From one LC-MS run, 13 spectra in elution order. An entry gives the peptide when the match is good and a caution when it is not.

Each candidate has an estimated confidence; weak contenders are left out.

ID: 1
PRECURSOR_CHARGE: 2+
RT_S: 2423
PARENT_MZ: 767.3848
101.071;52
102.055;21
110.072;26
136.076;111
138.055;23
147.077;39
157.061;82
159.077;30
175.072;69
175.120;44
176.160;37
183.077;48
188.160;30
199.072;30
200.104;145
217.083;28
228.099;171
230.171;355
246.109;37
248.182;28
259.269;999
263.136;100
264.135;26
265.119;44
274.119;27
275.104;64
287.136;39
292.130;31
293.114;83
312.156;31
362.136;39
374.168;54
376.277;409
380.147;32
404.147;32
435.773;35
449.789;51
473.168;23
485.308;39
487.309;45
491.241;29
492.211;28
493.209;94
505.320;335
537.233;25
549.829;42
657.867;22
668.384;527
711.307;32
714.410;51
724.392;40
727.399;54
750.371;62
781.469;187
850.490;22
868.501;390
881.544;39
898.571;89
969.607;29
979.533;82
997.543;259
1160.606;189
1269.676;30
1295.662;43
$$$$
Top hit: SSAQYESLYEK[+229.1629]
Confidence in the match: 99%
Bonds covered: 9 of 10; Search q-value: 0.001; Species: Bacillus subtilis; Order taken from the database: none
Fragment ions: 101.071 = imm(Q), 102.055 = imm(E), 136.076 = imm(Y), 147.077 = a2, 157.061 = b2-H2O, 159.077 = int. SA, 175.072 = b2, 199.072 = int. ES-H2O, 200.104 = int. AQ, 217.083 = int. ES, 228.099 = b3-H2O, 230.171 = tag ion, 246.109 = b3, 264.135 = int. QY-CO, 265.119 = int. YE-CO, 275.104 = int. YE-H2O, 287.136 = int. SAQ, 292.130 = int. QY, 293.114 = int. YE, 362.136 = int. YES-H2O, 374.168 = b4, 376.277 = y1, 380.147 = int. YES, 487.309 = y2-H2O, 492.211 = int. AQYE, 505.320 = y2, 537.233 = b5, 668.384 = y3, 781.469 = y4, 850.490 = y5-H2O, 868.501 = y5, 979.533 = y6-H2O, 997.543 = y6, 1160.606 = y7

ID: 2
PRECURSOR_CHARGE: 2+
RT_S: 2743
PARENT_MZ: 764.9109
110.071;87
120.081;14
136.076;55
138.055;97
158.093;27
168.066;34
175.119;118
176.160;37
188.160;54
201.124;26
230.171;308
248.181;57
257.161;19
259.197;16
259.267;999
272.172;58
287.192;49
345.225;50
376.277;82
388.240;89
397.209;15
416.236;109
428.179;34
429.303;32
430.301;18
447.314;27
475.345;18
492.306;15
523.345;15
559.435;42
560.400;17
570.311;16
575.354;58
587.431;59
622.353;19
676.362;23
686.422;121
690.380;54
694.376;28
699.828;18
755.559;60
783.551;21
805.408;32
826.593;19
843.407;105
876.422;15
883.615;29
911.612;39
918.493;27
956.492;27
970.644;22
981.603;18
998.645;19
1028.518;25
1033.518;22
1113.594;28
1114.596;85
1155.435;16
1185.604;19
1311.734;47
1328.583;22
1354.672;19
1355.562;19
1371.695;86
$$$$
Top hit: [+229.1629]-GEPGTGN[+0.9840]IVEAVR
Confidence in the match: 98%
Bonds covered: 7 of 12; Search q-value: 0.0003; Species: Bacillus subtilis; Order taken from the database: P3-G4, T5-N7, V9-E10, A11-V12
Fragment ions: 158.093 = y1-NH3, 175.119 = y1, 230.171 = tag ion, 257.161 = y2-NH3, 259.197 = a1, 287.192 = b1, 345.225 = y3, 388.240 = a2, 416.236 = b2, 428.179 = int. PGTGN[+0.9840], 570.311 = b4, 686.422 = y6, 843.407 = b7, 956.492 = b8, 1113.594 = y11

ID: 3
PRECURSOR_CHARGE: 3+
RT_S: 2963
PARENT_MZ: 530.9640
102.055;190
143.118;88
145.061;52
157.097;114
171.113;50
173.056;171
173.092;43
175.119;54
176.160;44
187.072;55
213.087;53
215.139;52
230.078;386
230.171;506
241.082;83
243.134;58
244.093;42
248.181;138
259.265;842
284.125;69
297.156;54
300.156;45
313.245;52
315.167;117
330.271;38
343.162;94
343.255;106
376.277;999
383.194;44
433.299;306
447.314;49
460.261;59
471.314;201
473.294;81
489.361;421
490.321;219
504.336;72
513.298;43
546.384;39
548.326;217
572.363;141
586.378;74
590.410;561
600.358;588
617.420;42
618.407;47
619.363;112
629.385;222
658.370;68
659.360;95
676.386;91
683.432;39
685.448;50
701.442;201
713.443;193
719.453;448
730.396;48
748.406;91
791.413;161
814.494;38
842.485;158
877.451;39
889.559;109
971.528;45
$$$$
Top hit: [+229.1629]-LQELEEENK[+229.1629] selected as M+1
Confidence in the match: 99%
Bonds covered: 8 of 8; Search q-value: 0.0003; Species: Bacillus subtilis; Order taken from the database: none
Fragment ions: 102.055 = imm(E), 230.171 = tag ion, 343.255 = b1, 376.277 = y1, 471.314 = b2, 473.294 = y2-NH3, 490.321 = y2, 572.363 = a3, 600.358 = b3, 619.363 = y3, 685.448 = a4, 713.443 = b4, 730.396 = y4-H2O, 748.406 = y4, 814.494 = a5, 842.485 = b5, 877.451 = y5, 971.528 = b6

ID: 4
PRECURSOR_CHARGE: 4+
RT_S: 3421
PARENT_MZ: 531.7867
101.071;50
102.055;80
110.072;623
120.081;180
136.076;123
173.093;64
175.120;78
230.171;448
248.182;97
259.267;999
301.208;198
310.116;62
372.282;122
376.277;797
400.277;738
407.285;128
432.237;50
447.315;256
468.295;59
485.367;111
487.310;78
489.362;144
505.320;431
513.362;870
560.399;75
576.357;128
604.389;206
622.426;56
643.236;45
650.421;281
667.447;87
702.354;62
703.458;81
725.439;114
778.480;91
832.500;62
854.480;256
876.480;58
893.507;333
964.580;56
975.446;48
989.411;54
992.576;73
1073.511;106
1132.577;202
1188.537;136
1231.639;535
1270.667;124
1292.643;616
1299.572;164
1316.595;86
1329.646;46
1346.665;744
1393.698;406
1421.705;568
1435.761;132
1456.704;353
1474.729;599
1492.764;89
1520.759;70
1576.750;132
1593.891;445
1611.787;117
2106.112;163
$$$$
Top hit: [+229.1629]-AVIHQDVYDEVVEK[+229.1629] with a sodium ion in place of a proton (+21.982 Da) (unlocalised)
Confidence in the match: 90%
Species: Bacillus subtilis
Fragment ions: 101.071 = imm(Q), 102.055 = imm(E), 110.072 = imm(H), 136.076 = imm(Y), 230.171 = tag ion, 301.208 = b1, 372.282 = a2, 376.277 = y1, 400.277 = b2, 485.367 = a3, 487.310 = y2-H2O, 505.320 = y2, 513.362 = b3, 604.389 = y3, 622.426 = a4, 650.421 = b4, 703.458 = y4, 778.480 = b5, 832.500 = y5, 876.480 = b6-NH3, 893.507 = b6, 964.580 = a7, 992.576 = b7, 1132.577 = y7, 1231.639 = y8, 1292.643 = b9, 1329.646 = y9-NH3, 1346.665 = y9, 1393.698 = a10, 1421.705 = b10, 1474.729 = y10, 1492.764 = a11, 1520.759 = b11, 1611.787 = y11

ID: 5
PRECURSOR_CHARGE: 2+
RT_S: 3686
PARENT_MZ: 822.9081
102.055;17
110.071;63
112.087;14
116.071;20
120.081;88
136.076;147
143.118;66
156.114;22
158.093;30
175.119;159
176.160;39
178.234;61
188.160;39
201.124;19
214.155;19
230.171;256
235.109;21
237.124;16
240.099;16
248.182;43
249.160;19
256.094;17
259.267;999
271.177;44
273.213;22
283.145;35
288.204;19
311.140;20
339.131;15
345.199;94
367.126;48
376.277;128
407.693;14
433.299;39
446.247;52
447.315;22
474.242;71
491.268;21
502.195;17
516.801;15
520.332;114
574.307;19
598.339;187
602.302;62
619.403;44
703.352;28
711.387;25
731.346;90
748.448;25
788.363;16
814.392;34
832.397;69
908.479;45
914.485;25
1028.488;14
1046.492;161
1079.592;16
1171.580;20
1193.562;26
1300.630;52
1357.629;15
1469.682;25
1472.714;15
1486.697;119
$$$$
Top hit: [+229.1629]-DEQETVDFYLR selected as M+1
Confidence in the match: 99%
Bonds covered: 9 of 10; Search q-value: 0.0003; Species: Bacillus subtilis; Order taken from the database: V6-D7
Fragment ions: 102.055 = imm(E), 112.087 = imm(R-NH3), 120.081 = imm(F), 136.076 = imm(Y), 158.093 = y1-NH3, 175.119 = y1, 230.171 = tag ion, 271.177 = y2-NH3, 288.204 = y2, 345.199 = b1, 446.247 = a2, 474.242 = b2, 574.307 = a3, 598.339 = y4, 602.302 = b3, 703.352 = a4, 731.346 = b4, 814.392 = b5-H2O, 832.397 = b5, 1028.488 = b7-H2O, 1046.492 = b7, 1193.562 = b8

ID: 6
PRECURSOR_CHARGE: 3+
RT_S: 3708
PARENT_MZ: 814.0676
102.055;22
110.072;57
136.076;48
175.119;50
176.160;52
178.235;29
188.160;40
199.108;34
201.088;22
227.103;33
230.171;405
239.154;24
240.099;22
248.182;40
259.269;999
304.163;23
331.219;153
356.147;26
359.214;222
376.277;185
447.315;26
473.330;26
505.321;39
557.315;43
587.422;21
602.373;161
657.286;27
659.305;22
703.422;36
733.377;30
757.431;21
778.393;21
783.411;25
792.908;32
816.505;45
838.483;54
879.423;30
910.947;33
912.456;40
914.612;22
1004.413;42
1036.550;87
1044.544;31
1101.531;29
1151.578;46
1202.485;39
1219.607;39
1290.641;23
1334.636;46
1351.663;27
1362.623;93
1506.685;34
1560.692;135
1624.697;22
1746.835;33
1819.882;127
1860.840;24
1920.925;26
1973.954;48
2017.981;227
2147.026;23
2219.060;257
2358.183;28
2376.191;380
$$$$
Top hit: [+229.1629]-EPTPEEIAEDM[+15.9949]DLTPEK[+229.1629] and a sodium ion in place of a proton (+21.982 Da), position not fixed by the fragments
Confidence in the match: 90%
Species: Bacillus subtilis
Fragment ions: 102.055 = imm(E), 230.171 = tag ion, 331.219 = a1, 356.147 = int. PEE, 359.214 = b1, 376.277 = y1, 505.321 = y2, 557.315 = b3, 602.373 = y3, 703.422 = y4, 783.411 = b5, 816.505 = y5, 912.456 = b6, 1334.636 = a10, 1351.663 = y10-CH4SO, 1362.623 = b10, 1560.692 = b12-CH4SO, 1624.697 = b12, 1819.882 = y14-CH4SO, 1920.925 = y15-CH4SO, 2017.981 = y16-CH4SO

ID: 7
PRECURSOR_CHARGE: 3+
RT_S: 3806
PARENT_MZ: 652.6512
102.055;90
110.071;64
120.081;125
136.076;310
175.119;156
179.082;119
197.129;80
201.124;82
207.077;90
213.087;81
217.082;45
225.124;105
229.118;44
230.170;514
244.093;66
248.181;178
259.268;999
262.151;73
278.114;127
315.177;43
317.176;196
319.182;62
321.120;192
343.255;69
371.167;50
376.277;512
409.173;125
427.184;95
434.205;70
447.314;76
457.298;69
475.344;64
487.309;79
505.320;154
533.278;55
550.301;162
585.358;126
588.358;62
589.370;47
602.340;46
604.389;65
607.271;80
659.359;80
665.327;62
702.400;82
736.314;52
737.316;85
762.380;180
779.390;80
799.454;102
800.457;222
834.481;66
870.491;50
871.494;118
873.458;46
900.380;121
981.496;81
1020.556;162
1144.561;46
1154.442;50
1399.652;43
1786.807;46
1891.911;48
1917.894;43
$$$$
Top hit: [+229.1629]-INQVDAWYESEESR selected as M+1
Confidence in the match: 90%
Bonds covered: 9 of 13; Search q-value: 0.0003; Species: Bacillus subtilis; Order taken from the database: V4-D5, W7-Y8, S10-E12
Fragment ions: 102.055 = imm(E), 136.076 = imm(Y), 175.119 = y1, 230.170 = tag ion, 262.151 = y2, 343.255 = b1, 457.298 = b2, 585.358 = b3, 607.271 = y5, 736.314 = y6, 737.316 = y6 isotope, 799.454 = b5, 800.457 = b5 isotope, 870.491 = b6, 871.494 = b6 isotope

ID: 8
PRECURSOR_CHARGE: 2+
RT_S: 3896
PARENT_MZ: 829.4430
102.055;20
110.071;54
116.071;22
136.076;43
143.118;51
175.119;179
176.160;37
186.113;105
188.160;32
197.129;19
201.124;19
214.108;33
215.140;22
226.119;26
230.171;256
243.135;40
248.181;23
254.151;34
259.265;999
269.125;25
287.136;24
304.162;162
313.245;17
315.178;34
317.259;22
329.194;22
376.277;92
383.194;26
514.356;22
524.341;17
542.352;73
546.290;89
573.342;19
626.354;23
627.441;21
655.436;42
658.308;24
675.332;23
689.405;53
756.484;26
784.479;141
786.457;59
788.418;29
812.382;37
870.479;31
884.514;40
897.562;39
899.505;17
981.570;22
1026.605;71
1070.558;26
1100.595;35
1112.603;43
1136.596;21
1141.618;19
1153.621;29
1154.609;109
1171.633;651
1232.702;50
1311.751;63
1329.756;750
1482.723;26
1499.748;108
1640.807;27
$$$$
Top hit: [+229.1629]-IDPSK[+100.0160]LELEER
Confidence in the match: 35%
Competing matches: other, probability 65%
Fragment ions: 102.055 = imm(E), 175.119 = y1, 230.171 = tag ion, 287.136 = y2-NH3, 304.162 = y2, 546.290 = y4, 658.308 = y5-NH3, 675.332 = y5, 788.418 = y6, 870.479 = b5, 1112.603 = b7

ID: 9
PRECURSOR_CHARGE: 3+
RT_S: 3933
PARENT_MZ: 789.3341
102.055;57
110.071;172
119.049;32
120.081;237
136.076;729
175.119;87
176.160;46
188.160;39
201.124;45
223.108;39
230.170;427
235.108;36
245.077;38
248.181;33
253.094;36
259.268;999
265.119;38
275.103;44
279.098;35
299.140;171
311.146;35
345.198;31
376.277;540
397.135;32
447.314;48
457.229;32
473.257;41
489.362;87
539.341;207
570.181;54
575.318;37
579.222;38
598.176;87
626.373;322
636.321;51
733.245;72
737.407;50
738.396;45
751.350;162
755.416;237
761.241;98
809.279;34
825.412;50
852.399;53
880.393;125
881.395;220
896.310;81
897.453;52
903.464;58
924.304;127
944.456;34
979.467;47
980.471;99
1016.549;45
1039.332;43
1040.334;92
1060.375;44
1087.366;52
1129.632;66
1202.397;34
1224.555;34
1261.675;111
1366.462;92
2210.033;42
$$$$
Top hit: YYDDDDHYYDFVESYK[+229.1629]
Confidence in the match: 90%
Bonds covered: 6 of 15; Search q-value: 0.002; Species: Bacillus subtilis; Order taken from the database: Y1-H7, Y9-V12
Fragment ions: 102.055 = imm(E), 110.071 = imm(H), 120.081 = imm(F), 136.076 = imm(Y), 230.170 = tag ion, 299.140 = a2, 376.277 = y1, 539.341 = y2, 579.222 = int. DHYY, 626.373 = y3, 737.407 = y4-H2O, 738.396 = y4-NH3, 755.416 = y4, 896.310 = a7, 924.304 = b7, 1087.366 = b8

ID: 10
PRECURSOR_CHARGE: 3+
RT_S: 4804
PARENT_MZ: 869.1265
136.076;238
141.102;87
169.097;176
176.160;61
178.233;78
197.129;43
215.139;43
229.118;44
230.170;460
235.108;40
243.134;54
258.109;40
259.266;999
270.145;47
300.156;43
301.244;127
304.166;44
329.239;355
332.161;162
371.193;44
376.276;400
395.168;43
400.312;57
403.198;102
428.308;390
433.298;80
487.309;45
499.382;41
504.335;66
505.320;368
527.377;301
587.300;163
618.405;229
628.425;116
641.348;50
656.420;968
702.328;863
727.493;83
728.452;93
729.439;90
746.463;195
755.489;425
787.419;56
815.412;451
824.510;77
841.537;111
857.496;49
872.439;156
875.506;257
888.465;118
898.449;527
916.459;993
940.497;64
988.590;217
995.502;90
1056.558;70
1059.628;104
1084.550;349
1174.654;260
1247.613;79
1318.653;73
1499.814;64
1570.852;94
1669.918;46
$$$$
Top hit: [+229.1629]-GANDDITPAYALN[+0.9840]ALEQIEK[+229.1629]
Confidence in the match: 99%
Bonds covered: 15 of 19; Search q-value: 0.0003; Species: Bacillus subtilis; Order taken from the database: G1-D4, P8-A9
Fragment ions: 136.076 = imm(Y), 141.102 = int. PA-CO, 169.097 = int. PA, 197.129 = int. IT-H2O, 215.139 = int. IT, 229.118 = int. DI, 230.170 = tag ion, 235.108 = int. AY, 243.134 = int. LE, 258.109 = int. EQ, 270.145 = int. TPA, 300.156 = int. ALN[+0.9840], 332.161 = int. PAY, 371.193 = int. LEQ, 376.276 = y1, 403.198 = int. PAYA, 487.309 = y2-H2O, 505.320 = y2, 587.300 = b4, 618.405 = y3, 702.328 = b5, 728.452 = y4-H2O, 729.439 = y4-NH3, 746.463 = y4, 787.419 = a6, 815.412 = b6, 857.496 = y5-H2O, 875.506 = y5, 888.465 = a7, 898.449 = b7-H2O, 916.459 = b7, 988.590 = y6, 995.502 = b8-H2O, 1056.558 = a9, 1059.628 = y7, 1084.550 = b9, 1174.654 = y8, 1247.613 = b10, 1318.653 = b11

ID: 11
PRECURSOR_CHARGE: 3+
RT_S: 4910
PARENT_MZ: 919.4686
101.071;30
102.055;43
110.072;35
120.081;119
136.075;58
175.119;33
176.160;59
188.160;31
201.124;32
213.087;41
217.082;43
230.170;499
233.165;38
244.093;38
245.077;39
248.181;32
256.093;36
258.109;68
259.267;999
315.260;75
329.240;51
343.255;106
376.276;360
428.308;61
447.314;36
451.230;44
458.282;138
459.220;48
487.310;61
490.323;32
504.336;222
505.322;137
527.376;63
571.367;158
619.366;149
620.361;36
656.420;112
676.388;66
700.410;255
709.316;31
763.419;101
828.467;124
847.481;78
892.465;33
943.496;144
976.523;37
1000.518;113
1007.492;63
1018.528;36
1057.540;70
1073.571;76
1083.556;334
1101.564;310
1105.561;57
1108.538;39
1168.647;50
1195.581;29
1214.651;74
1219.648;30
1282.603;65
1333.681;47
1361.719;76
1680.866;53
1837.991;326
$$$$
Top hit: [+229.1629]-IDIEQDGTIFISSTDESGN[+0.9840]QK[+229.1629]
Confidence in the match: 90%
Competing matches: [+229.1629]-IDIEQDGTIFISSTDESGNQ[+0.9840]K[+229.1629], probability 10%
Bonds covered: 20 of 20; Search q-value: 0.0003; Species: Bacillus subtilis; Order taken from the database: none
Fragment ions (first sequence): 101.071 = imm(Q), 102.055 = imm(E), 120.081 = imm(F), 201.124 = int. IS, 217.082 = int. TD, 230.170 = tag ion, 244.093 = int. QD, 245.077 = int. DE, 258.109 = int. EQ, 315.260 = a1, 343.255 = b1, 376.276 = y1, 458.282 = b2, 487.310 = y2-NH3, 504.336 = y2, 571.367 = b3, 619.366 = y3, 676.388 = y4, 700.410 = b4, 763.419 = y5, 828.467 = b5, 892.465 = y6, 943.496 = b6, 1000.518 = b7, 1007.492 = y7, 1073.571 = a8, 1083.556 = b8-H2O, 1101.564 = b8, 1108.538 = y8, 1195.581 = y9, 1214.651 = b9, 1282.603 = y10, 1361.719 = b10

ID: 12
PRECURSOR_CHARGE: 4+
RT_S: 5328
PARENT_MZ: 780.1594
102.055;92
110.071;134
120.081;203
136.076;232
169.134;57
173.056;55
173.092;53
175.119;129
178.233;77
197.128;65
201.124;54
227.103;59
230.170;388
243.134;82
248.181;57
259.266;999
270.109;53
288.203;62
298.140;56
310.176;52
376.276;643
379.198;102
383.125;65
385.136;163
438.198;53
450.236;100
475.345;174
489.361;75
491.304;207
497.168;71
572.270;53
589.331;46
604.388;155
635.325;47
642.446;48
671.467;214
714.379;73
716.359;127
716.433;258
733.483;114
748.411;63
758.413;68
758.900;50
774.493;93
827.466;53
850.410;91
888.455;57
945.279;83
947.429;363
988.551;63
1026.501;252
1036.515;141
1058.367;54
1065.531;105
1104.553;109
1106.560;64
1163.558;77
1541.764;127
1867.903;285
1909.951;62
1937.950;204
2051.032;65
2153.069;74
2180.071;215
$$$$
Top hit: [+229.1629]-DTDRDN[+0.9840]FK[+229.1629]SAEEALEYGLIDK[+229.1629]
Confidence in the match: 85%
Competing matches: other, probability 15%
Bonds covered: 6 of 20; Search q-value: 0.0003; Species: Bacillus subtilis; Order taken from the database: D1-N6, F7-E12, A13-Y16, G17-L18
Fragment ions: 102.055 = imm(E), 120.081 = imm(F), 136.076 = imm(Y), 230.170 = tag ion, 376.276 = y1, 491.304 = y2, 604.388 = y3, 774.493 = y5, 947.429 = b6, 1163.558 = b16-H2O++, 1867.903 = b12

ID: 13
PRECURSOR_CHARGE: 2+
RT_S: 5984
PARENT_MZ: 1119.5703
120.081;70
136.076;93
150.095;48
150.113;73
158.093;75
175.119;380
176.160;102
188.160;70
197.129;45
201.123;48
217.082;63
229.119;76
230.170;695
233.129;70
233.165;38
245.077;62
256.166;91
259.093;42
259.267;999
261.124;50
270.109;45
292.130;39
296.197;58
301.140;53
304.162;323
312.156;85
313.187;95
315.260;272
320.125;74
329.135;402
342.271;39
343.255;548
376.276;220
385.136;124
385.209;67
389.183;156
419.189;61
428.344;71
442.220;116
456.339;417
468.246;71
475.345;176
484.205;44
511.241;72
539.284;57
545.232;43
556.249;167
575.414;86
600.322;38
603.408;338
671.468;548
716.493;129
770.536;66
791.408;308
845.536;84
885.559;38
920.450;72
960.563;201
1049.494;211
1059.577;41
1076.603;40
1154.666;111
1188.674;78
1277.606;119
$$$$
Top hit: [+229.1629]-LLFIEDIDEEPYQIDR selected as M+1
Confidence in the match: 90%
Bonds covered: 10 of 15; Species: Bacillus subtilis; Order taken from the database: I7-D8, P11-D15
Fragment ions: 120.081 = imm(F), 136.076 = imm(Y), 158.093 = y1-NH3, 175.119 = y1, 230.170 = tag ion, 315.260 = a1, 343.255 = b1, 389.183 = int. PYQ, 428.344 = a2, 456.339 = b2, 575.414 = a3, 603.408 = b3, 716.493 = b4, 791.408 = y6, 845.536 = b5, 920.450 = y7, 960.563 = b6, 1049.494 = y8, 1188.674 = b8, 1277.606 = y10

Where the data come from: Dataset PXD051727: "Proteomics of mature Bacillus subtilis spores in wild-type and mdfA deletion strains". This sample is of Bacillus subtilis PY79 origin. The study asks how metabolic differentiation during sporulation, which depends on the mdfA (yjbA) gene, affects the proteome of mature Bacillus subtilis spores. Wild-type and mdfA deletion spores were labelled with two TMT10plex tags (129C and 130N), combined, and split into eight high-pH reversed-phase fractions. Sample conditions: strain: PY79; material: mature spores; extract: high pH reversed-phase peptide fraction; fraction: 1. Protease used: trypsin. Measured on Orbitrap Fusion.